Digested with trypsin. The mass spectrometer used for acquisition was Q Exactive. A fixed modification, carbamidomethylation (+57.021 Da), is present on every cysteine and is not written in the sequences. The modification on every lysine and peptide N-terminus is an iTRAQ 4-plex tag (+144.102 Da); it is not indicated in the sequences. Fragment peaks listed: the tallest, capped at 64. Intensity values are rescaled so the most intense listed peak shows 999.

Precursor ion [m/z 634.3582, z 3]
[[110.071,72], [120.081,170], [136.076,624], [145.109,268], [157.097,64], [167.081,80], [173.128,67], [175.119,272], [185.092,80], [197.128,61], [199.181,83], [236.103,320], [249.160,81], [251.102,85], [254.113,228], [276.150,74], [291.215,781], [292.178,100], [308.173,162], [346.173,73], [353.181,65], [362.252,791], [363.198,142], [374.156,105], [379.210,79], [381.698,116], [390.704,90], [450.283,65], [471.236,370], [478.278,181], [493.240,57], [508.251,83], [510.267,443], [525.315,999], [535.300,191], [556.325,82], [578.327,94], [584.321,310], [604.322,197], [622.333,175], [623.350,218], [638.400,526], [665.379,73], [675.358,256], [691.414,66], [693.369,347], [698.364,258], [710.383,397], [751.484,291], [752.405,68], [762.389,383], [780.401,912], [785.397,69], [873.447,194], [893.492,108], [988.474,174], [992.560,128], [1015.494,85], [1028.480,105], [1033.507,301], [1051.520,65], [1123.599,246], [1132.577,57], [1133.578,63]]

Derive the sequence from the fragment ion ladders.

The precursor appears at m/z 634.3582 with charge 3+; its neutral mass is 1900.053 Da.

y series, read from the C-terminus, starting from water plus a proton (19.018):
y1 291.215: +272.197 = K(+144.10)
y2 362.252: +71.037 = A
y3 525.315: +163.063 = Y
y4 638.400: +113.085 = L/I
y5 751.484: +113.084 = L/I
From the final y ion to the full peptide (MH+): 1149.58 = residues not identified by this step

Take a proton (1.007) as the start and read the b series from the N-terminus:
b1 292.178: +291.171 = F with the terminal +144.10
b2 379.210: +87.032 = S
b3 478.278: +99.068 = V
b4 535.300: +57.022 = G
b5 622.333: +87.033 = S
b6 693.369: +71.036 = A
b7 780.401: +87.032 = S
b? 1051.520: +271.119 = a gap that fits D + R (order open)

From b 1051.520, y 751.484 and the neutral mass: 99.06 = V

What the steps support is FSVGSAS<271.119>VLLYAK; they leave the rest open. I and L are not distinguished.

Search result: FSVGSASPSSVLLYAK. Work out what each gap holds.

271.119 = PSS (calculated 271.117)
Calculated mass 1900.055 Da; observed 1900.053 Da.

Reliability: confident
Fragment assignments: 291.215 is y1, 362.252 is y2, 525.315 is y3, 638.400 is y4, 751.484 is y5, 292.178 is b1, 379.210 is b2, 478.278 is b3, 535.300 is b4, 622.333 is b5, 693.369 is b6, 780.401 is b7, 1051.520 is b10, 604.322 is b5-H2O, 675.358 is b6-H2O, 762.389 is b7-H2O, 1033.507 is b10-H2O, 1132.577 is b11-H2O, 450.283 is a3, 665.379 is a6, 752.405 is a7, 157.097 is int(VG), 167.081 is int(SP-H2O), 185.092 is int(SP), 120.081 is Imm-F, 136.076 is Imm-Y, 145.109 is tag ion, 1133.578 is b11-H2O iso1